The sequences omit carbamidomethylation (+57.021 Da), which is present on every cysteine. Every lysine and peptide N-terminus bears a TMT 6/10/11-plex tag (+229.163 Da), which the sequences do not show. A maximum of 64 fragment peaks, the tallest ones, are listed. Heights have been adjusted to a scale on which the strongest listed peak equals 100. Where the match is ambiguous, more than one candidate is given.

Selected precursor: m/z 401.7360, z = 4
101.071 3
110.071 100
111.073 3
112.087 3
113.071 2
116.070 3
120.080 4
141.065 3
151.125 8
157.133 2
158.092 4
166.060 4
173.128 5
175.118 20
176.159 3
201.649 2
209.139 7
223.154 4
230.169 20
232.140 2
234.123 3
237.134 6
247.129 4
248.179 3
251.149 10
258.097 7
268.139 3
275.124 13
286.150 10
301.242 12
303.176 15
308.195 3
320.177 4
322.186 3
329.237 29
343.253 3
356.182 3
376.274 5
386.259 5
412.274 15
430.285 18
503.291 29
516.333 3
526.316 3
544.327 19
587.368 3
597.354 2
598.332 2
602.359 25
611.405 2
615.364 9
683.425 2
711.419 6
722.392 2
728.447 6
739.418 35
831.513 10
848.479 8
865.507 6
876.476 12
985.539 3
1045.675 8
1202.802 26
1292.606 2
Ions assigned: y1 at 175.12, y2 at 303.18, y4 at 503.29, y5 at 602.36, y6 at 739.42, y7 at 876.48, b1 at 329.24, b2 at 430.29, b3 at 544.33, b4 at 615.36, b5 at 728.45, b6 at 865.51, y1-NH3 at 158.09, y2-NH3 at 286.15, y6-NH3 at 722.39, b2-H2O at 412.27, b3-H2O at 526.32, b4-H2O at 597.35, b4-NH3 at 598.33, b5-NH3 at 711.42, b6-NH3 at 848.48, b7-NH3 at 985.54, a1 at 301.24, a3 at 516.33, a4 at 587.37, HV-CO internal at 209.14, LH-CO internal at 223.15, HV internal at 237.13, HH-CO internal at 247.13, LH internal at 251.15, HH internal at 275.12, ALH internal at 322.19, imm. Q at 101.07, imm. H at 110.07, imm. R-NH3 at 112.09, whole tag at 230.17, imm. H iso1 at 111.07
Best match: VTNALHHVSIQR [firm]
Molecular formula: C67[13C]4H119N22[15N]O19; Explained intensity: 79%; Bonds covered: 10 of 11; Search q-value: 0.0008; Protein: SAM domain-containing protein (NEMVEDRAFT_v1g79910, A7RFP8); Residues: 124-135; Neutral mass: 1602.915 Da; Order not shown by the fragments: S9-I10

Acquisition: The material is from Nematostella vectensis. Mesoglea decellularized with N-lauryl-sarcosinate and water washes; proteins solubilized in 1 M DTT at 90 °C, TCA precipitated, SP3 trypsin digestion, TMT10plex labelling pooled as TMT9plex, offline high pH RP fractionation, LC-MS/MS on Q Exactive. The sample: material: decellularized mesoglea (extracellular matrix). Enzyme: trypsin. The measurements were made on Q Exactive.